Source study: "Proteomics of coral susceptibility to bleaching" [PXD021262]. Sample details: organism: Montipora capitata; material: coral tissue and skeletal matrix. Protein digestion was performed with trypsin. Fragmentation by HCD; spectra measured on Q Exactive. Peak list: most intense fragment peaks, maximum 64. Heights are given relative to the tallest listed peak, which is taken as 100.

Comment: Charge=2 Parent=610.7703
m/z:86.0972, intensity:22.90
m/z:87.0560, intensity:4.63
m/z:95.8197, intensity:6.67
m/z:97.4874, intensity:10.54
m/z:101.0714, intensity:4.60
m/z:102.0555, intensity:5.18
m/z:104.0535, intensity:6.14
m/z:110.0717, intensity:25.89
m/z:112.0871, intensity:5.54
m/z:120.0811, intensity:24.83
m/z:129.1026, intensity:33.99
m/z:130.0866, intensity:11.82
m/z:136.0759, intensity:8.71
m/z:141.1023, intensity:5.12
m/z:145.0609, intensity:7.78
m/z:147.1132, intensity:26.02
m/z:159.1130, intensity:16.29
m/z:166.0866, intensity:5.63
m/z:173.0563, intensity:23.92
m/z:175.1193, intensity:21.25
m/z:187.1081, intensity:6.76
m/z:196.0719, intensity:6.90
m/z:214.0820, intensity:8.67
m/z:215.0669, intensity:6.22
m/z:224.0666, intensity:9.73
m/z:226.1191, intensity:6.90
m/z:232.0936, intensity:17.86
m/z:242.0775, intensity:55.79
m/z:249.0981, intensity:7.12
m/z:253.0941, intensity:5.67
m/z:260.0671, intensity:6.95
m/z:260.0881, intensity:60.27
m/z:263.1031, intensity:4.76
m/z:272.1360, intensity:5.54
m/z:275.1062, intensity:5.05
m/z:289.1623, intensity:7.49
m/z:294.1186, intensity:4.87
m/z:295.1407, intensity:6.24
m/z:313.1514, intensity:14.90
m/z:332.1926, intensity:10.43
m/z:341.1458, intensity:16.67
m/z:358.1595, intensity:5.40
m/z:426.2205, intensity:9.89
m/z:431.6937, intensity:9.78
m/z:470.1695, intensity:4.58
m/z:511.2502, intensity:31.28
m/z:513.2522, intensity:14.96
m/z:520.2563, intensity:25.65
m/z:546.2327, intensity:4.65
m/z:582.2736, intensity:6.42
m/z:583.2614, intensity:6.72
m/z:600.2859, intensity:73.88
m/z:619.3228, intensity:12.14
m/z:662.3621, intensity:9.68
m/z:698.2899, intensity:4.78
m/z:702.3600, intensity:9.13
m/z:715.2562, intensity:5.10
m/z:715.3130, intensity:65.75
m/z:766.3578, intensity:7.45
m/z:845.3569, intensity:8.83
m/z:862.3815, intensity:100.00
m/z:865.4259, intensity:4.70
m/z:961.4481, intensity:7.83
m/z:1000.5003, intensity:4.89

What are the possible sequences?
DGSVFDSSHNR [confident]

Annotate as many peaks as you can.
87.06 (imm(N)), 110.07 (imm(H)), 112.09 (imm(R-NH3)), 120.08 (imm(F)), 145.06 (a2), 159.11 (internal-SV-CO), 173.06 (b2), 175.12 (y1), 187.11 (internal-SV), 232.09 (a3), 242.08 (b3-H2O), 260.09 (b3), 263.10 (internal-FD), 272.14 (y2-NH3), 289.16 (y2), 341.15 (b4-H2O), 358.16 (y6(2+)), 426.22 (y3), 431.69 (y7(2+)), 513.25 (y4), 582.27 (y5-H2O), 583.26 (y5-NH3), 600.29 (y5), 698.29 (y6-NH3), 715.31 (y6), 845.36 (y7-NH3), 862.38 (y7), 961.45 (y8)

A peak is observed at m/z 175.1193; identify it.
The m/z 175.1193 peak is y1, meaning the last residue (R), charge 1+.

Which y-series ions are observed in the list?
y1, y2, y3, y4, y5, y6, y7 and y8.

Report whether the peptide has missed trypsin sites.
None were missed.